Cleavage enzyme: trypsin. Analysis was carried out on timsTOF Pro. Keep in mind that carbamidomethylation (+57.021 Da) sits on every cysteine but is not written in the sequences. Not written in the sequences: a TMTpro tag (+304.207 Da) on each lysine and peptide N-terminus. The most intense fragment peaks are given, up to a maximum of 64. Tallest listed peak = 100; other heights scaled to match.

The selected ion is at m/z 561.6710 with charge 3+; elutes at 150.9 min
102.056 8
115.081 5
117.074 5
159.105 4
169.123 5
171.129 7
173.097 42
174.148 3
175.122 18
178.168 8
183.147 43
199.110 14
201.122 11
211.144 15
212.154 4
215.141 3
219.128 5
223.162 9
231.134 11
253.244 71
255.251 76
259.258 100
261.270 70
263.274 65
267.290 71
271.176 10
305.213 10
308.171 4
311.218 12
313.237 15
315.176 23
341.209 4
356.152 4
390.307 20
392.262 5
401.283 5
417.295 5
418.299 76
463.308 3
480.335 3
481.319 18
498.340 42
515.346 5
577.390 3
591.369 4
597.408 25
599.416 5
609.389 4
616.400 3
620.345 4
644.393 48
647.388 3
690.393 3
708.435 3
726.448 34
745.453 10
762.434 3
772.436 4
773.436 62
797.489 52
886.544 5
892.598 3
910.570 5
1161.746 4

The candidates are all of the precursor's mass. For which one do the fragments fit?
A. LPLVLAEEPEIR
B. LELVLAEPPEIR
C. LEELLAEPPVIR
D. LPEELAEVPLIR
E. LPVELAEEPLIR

Option D.

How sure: very high, 99%
Interpreted peaks:
  418.299 b1
  773.436 b4
  797.489 y7
  644.393 b3
  498.340 y4
  726.448 y6
  597.408 y5
  390.307 a1
  175.122 y1
  481.319 y4-NH3
  271.176 y2-NH3
  305.213 tag ion
  102.056 E immonium
  515.346 b2
  910.570 y8
  401.283 y3
  616.400 a3
  708.435 y6-H2O